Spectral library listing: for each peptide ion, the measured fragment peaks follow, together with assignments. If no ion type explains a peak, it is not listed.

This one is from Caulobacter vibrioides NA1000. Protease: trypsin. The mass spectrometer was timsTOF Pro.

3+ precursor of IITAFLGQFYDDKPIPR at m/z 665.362
mass=227.173;height=9 b2
mass=272.173;height=11 y2
mass=305.704;height=8 y5++
mass=310.217;height=8 b3-H2O
mass=363.216;height=6 y6++
mass=381.256;height=10 b4-H2O
mass=385.256;height=13 y3
mass=399.258;height=12 b4
mass=433.241;height=6 internal ITAF
mass=482.308;height=25 y4
mass=589.975;height=8 y15+++
mass=610.403;height=26 y5
mass=639.816;height=7 y10++
mass=641.399;height=7 b6-H2O
mass=724.877;height=33 y12++
mass=725.429;height=9 y6
mass=840.451;height=7 y7
mass=1335.676;height=43 y11
mass=1595.824;height=66 y13
mass=1666.858;height=25 y14
mass=1767.919;height=100 y15
Probability correct: 0.99

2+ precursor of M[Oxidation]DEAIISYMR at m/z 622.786
mass=263.067;height=36 b2
mass=382.141;height=3 internal SYM
mass=392.112;height=34 b3
mass=399.148;height=14 b4-CH4SO
mass=463.145;height=33 b4
mass=469.227;height=12 y3
mass=548.241;height=13 a5
mass=556.255;height=60 y4
mass=558.217;height=6 b5-H2O
mass=576.229;height=22 b5
mass=613.776;height=7 precursor-H2O++
mass=651.328;height=6 y5-H2O
mass=669.340;height=100 y5
mass=689.318;height=3 b6
mass=782.426;height=52 y6
mass=853.458;height=57 y7
mass=982.499;height=40 y8
mass=1097.529;height=11 y9
Probability correct: 0.99